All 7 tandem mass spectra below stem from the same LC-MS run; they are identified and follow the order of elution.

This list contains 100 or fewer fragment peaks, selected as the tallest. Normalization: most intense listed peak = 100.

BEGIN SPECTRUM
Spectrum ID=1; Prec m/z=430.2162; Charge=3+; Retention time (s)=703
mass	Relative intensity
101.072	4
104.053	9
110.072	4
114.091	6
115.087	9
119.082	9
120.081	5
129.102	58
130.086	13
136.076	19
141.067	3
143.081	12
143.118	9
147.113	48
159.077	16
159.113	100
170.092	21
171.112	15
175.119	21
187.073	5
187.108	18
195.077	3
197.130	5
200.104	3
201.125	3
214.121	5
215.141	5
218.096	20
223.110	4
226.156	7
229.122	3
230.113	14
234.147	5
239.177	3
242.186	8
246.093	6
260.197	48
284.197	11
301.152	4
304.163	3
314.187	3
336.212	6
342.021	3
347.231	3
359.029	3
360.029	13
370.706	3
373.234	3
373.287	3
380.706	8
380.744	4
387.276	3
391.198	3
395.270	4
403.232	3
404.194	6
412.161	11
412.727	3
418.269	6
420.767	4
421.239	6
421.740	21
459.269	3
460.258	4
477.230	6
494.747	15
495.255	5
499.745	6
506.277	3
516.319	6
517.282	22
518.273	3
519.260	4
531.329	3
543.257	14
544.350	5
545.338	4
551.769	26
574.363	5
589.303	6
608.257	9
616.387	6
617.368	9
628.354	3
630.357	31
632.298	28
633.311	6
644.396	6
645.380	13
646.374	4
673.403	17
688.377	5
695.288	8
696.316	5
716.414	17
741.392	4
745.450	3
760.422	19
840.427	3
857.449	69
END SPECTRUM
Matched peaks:
175.119,y1 +R
304.163,y2 +E
403.232,y3 +V
517.282,y4 +N
632.298,y5 +D
380.706,y6++ +K
857.449,y7 +P
494.747,y8++ +M
551.769,y9++ +N
187.108,b2 +SV
301.152,b3 +N
840.427,y7-NH3
543.257,y9-NH3++
159.113,a2
104.053,imm. M
Top hit: SVNMPKDNVER, 99%
Precursor mass error: +2.0 ppm

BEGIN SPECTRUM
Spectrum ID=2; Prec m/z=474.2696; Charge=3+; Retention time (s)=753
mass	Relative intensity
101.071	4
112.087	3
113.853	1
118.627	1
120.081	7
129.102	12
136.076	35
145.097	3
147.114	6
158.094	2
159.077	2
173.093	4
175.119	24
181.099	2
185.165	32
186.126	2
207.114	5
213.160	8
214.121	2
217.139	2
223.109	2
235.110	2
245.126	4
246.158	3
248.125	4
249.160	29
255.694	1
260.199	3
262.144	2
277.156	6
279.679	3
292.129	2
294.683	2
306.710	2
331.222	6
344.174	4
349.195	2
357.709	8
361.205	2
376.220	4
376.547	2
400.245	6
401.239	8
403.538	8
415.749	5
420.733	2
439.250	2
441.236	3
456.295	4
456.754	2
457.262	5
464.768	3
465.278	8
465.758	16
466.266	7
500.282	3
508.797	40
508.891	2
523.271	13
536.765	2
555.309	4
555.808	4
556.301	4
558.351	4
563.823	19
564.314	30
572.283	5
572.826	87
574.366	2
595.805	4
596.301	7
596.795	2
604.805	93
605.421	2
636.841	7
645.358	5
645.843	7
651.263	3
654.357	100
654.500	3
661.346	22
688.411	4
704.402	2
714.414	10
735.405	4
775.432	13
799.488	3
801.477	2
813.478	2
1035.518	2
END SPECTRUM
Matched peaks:
175.119,y1 +R
331.222,y2 +R
294.683,y4++ +KE
415.749,y6++ +IE
465.278,y7++ +V
508.797,y8++ +S
572.826,y9++ +Q
654.357,y10++ +Y
277.156,b2 +IY
704.402,b6
158.094,y1-NH3
500.282,y8-NH3++
563.823,y9-H2O++
564.314,y9-NH3++
645.358,y10-H2O++
645.843,y10-NH3++
249.160,a2
185.165,internal VI-CO
213.160,internal VI
292.129,internal YQ
101.071,imm. Q
112.087,imm. R-NH3
136.076,imm. Y
Top hit: IYQSVIEKERR, 99%
Precursor mass error: +2.5 ppm

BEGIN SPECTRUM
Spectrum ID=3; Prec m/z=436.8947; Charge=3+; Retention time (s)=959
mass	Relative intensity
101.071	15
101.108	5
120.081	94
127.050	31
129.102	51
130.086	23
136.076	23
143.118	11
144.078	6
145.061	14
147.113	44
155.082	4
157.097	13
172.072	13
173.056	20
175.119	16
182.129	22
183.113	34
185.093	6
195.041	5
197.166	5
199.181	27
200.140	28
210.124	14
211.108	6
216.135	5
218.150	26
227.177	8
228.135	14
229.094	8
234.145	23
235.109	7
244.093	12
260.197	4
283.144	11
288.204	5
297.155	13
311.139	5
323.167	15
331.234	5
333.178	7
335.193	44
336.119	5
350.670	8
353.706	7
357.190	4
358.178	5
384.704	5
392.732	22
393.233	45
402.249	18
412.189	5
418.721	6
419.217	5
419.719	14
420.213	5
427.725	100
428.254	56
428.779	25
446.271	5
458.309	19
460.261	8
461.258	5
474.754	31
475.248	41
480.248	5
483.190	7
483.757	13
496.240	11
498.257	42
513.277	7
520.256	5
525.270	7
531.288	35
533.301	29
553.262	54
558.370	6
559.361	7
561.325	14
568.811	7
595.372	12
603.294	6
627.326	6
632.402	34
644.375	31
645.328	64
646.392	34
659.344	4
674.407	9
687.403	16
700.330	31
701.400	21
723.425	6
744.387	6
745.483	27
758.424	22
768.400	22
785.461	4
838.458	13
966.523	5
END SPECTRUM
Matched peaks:
175.119,y1 +R
288.204,y2 +L
458.309,y4 +GL
595.372,y5 +H
723.425,y6 +Q
838.458,y7 +D
966.523,y8 +Q
483.757,y8++
533.301,y9++ +V
568.811,y10++ +A
173.056,b2 +GD
244.093,b3 +A
353.706,y6-NH3++
474.754,y8-H2O++
475.248,y8-NH3++
145.061,a2
101.071,imm. Q
Top hit: GDAVQDQHGLLR, 90%
Precursor mass error: +3.1 ppm
Probable co-eluting peptide: GDFGYDAK (2+, m/z 436.69): y1 147.113, y2 218.150, y3 333.178, y4 496.240, y5 553.262, y6 700.330

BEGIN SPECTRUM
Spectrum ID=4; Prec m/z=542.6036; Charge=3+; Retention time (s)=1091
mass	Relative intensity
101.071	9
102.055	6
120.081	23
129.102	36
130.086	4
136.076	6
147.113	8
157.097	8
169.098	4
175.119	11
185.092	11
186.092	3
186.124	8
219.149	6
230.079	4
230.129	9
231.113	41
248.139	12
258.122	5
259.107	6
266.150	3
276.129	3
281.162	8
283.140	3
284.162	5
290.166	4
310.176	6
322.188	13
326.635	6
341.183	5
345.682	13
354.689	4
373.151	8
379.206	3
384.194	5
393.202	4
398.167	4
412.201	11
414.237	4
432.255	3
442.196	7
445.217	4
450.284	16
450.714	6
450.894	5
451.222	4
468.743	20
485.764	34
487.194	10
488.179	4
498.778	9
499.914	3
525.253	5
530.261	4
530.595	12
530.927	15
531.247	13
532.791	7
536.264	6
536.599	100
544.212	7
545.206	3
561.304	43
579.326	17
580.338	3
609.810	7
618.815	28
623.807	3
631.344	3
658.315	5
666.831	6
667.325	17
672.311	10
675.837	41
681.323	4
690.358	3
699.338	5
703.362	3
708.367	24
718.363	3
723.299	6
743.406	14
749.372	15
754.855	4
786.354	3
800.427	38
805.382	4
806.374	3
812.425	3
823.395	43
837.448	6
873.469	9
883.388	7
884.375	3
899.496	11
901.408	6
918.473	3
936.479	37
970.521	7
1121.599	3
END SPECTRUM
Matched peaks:
175.119,y1 +R
322.188,y2 +F
450.284,y3 +K
579.326,y4 +E
290.166,y4++
708.367,y5 +E
354.689,y5++
823.395,y6 +D
412.201,y6++
936.479,y7 +L
468.743,y7++
532.791,y8++ +K
1121.599,y9 +G
561.304,y9++
618.815,y10++ +D
675.837,y11++ +N
450.894,y11+++
749.372,y12++ +F
499.914,y12+++
281.162,y4-H2O++
690.358,y5-H2O
345.682,y5-H2O++
805.382,y6-H2O
806.374,y6-NH3
918.473,y7-H2O
609.810,y10-H2O++
666.831,y11-H2O++
667.325,y11-NH3++
258.122,b2-H2O
259.107,b2-NH3
373.151,b3-NH3
487.194,b4-H2O
488.179,b4-NH3
544.212,b5-H2O
672.311,b6-H2O
393.202,b7-H2O++
901.408,b8-NH3
450.714,b8-H2O++
101.071,a1
248.139,a2
536.599,p-H2O+++
186.124,internal GK
230.079,internal ND
414.237,internal DGKL
102.055,imm. E
120.081,imm. F
Top hit: QFNDGKLDEEKFR, 99%
Precursor mass error: +2.7 ppm
Probable co-eluting peptide: SPVGPDVASVR (2+, m/z 542.29): b2 185.092, b3 284.162, b4 341.183, y4 432.255, y7 743.406, y8 800.427, y9 899.496

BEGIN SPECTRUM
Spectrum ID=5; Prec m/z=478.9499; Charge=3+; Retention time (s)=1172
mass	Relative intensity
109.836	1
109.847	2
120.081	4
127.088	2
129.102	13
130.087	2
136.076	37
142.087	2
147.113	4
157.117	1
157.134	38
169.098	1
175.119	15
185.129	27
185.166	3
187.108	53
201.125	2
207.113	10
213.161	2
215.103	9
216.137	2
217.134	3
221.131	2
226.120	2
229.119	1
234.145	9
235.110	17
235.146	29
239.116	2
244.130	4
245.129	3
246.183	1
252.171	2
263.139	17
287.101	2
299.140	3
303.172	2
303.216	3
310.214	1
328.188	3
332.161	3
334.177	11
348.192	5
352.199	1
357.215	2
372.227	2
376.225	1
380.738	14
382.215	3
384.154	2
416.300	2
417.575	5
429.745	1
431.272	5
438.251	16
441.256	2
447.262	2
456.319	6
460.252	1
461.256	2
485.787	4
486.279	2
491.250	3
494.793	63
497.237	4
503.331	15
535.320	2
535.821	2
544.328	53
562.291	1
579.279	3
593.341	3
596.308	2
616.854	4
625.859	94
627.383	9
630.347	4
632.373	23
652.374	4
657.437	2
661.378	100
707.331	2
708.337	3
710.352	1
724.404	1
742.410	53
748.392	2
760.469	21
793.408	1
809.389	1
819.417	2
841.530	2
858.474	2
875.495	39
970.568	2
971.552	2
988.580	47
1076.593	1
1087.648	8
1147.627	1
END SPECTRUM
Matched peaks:
175.119,y1 +R
303.216,y2 +K
416.300,y3 +L
503.331,y4 +S
252.171,y4++
632.373,y5 +E
760.469,y6 +K
380.738,y6++
875.495,y7 +D
438.251,y7++
988.580,y8 +L
494.793,y8++
1087.648,y9 +V
544.328,y9++
625.859,y10++ +Y
417.575,y10+++
661.378,y11++ +A
441.256,y11+++
185.129,b2 +IA
348.192,b3 +Y
447.262,b4 +V
372.227,y6-NH3++
858.474,y7-NH3
970.568,y8-H2O
971.552,y8-NH3
485.787,y8-H2O++
486.279,y8-NH3++
535.320,y9-H2O++
616.854,y10-H2O++
652.374,y11-H2O++
157.134,a2
185.166,internal VL-CO
201.125,internal SL
207.113,internal AY-CO
213.161,internal VL
216.137,internal DK-CO
229.119,internal LD
235.110,internal AY
235.146,internal YV-CO
244.130,internal DK
263.139,internal YV
328.188,internal VLD
334.177,internal AYV
357.215,internal LDK
376.225,internal YVL
491.250,internal YVLD
136.076,imm. Y
535.821,y9-H2O++ 13C
Top hit: IAYVLDKESLKR, 99%
Precursor mass error: +2.5 ppm

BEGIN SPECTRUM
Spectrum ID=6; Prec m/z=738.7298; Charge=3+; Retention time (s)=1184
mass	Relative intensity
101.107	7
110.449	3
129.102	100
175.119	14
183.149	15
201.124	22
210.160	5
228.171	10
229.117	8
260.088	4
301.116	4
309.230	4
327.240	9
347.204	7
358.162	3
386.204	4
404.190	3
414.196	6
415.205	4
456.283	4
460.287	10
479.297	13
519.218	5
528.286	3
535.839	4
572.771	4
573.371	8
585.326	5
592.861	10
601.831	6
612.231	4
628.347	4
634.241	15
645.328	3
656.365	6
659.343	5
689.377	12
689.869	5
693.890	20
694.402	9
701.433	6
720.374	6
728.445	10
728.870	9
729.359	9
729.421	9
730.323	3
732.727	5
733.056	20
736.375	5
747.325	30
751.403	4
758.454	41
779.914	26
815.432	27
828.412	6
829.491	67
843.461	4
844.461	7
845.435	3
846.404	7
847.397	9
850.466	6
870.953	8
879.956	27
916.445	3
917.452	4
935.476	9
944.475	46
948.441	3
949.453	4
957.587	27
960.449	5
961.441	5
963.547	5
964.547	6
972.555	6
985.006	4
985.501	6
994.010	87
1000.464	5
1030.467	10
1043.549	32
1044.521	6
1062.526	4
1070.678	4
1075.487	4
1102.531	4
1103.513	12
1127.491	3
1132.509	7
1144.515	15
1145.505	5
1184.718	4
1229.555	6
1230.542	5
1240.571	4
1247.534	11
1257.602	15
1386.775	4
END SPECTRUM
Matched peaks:
175.119,y1 +R
347.204,y3 +TA
460.287,y4 +I
573.371,y5 +I
701.433,y6 +Q
758.454,y7 +G
829.491,y8 +A
957.587,y9 +K
479.297,y9++
1070.678,y10 +L
535.839,y10++
1184.718,y11 +N
592.861,y11++
1386.775,y13 +SD
693.890,y13++
751.403,y14++ +D
779.914,y15++ +G
815.432,y16++ +A
879.956,y17++ +E
944.475,y18++ +E
994.010,y19++ +V
1043.549,y20++ +V
228.171,b2 +KV
327.240,b3 +V
456.283,b4 +E
585.326,b5 +E
656.365,b6 +A
828.412,b8 +GD
1030.467,b10 +SD
1144.515,b11 +N
1257.602,b12 +L
728.870,b14++ +KA
870.953,y17-H2O++
935.476,y18-H2O++
985.501,y19-NH3++
210.160,b2-H2O
309.230,b3-H2O
1127.491,b11-NH3
1240.571,b12-NH3
101.107,a1
732.727,p-H2O+++
733.056,p-NH3+++
260.088,internal GDS
358.162,internal VEE
Top hit: KVVEEAGDSDNLKAGQIITAR, 99%
Precursor mass error: +1.1 ppm
Probable co-eluting peptide: DIDGNNVIDDNDR (2+, m/z 737.82): b2 229.117, y3 404.190, y4 519.218, y5 634.241, y6 747.325

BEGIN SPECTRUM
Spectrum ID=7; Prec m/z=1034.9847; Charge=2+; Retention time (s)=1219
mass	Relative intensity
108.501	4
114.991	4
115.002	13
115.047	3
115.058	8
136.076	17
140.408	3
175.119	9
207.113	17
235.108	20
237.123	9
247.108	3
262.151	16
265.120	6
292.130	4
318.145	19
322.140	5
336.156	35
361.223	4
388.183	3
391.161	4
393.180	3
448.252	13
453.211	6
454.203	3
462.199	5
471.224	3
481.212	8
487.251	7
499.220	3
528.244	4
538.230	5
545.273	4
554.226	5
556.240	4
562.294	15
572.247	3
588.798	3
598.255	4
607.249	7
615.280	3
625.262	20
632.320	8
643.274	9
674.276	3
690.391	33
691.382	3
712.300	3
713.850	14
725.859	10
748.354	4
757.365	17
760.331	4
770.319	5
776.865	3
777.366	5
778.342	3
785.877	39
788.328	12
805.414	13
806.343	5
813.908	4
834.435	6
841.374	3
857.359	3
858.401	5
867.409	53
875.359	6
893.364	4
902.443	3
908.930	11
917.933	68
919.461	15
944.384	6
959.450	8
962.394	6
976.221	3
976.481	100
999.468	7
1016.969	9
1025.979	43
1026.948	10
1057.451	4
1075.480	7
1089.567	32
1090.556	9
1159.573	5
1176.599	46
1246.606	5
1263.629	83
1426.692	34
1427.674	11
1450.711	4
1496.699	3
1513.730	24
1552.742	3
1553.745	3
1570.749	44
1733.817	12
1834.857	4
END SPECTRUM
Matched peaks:
175.119,y1 +R
262.151,y2 +S
361.223,y3 +V
448.252,y4 +S
562.294,y5 +N
690.391,y6 +K
805.414,y7 +D
919.461,y8 +N
976.481,y9 +G
1089.567,y10 +I
1176.599,y11 +S
588.798,y11++
1263.629,y12 +S
632.320,y12++
1426.692,y13 +Y
713.850,y13++
1513.730,y14 +S
757.365,y14++
1570.749,y15 +G
785.877,y15++
1733.817,y16 +Y
867.409,y16++
1834.857,y17 +T
917.933,y17++
999.468,y18++ +Y
235.108,b2 +AY
336.156,b3 +T
499.220,b4 +Y
556.240,b5 +G
643.274,b6 +S
806.343,b7 +Y
893.364,b8 +S
545.273,y5-NH3
959.450,y9-NH3
1159.573,y11-NH3
1246.606,y12-NH3
1496.699,y14-NH3
748.354,y14-H2O++
1552.742,y15-H2O
776.865,y15-H2O++
777.366,y15-NH3++
858.401,y16-H2O++
908.930,y17-H2O++
318.145,b3-H2O
481.212,b4-H2O
538.230,b5-H2O
625.262,b6-H2O
788.328,b7-H2O
875.359,b8-H2O
962.394,b9-H2O
1075.480,b10-H2O
207.113,a2
471.224,a4
528.244,a5
615.280,a6
778.342,a7
1025.979,p-H2O++
237.123,internal YT-CO
247.108,internal YT-H2O
265.120,internal YT
322.140,internal TYG
388.183,internal NSVS
136.076,imm. Y
1553.745,y15-H2O 13C
Top hit: AYTYGSYSSIGNDKNSVSR, 99%
Precursor mass error: +2.5 ppm

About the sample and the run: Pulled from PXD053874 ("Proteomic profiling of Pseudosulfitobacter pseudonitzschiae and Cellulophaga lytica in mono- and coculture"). Species listed for the study: Cellulophaga lytica and Pseudosulfitobacter pseudonitzschiae. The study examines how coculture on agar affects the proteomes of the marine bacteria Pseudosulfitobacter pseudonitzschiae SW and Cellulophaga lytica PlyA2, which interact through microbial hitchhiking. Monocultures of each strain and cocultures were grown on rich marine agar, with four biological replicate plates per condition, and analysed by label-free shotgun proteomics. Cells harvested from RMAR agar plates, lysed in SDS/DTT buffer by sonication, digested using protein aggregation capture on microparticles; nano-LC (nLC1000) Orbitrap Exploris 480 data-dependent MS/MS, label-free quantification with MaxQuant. Experimental condition: material: cells from agar colonies; medium: RMAR agar (1.2% agar). The proteins were cleaved with trypsin. Tandem mass spectra were obtained on Orbitrap Exploris 480 by means of HCD fragmentation.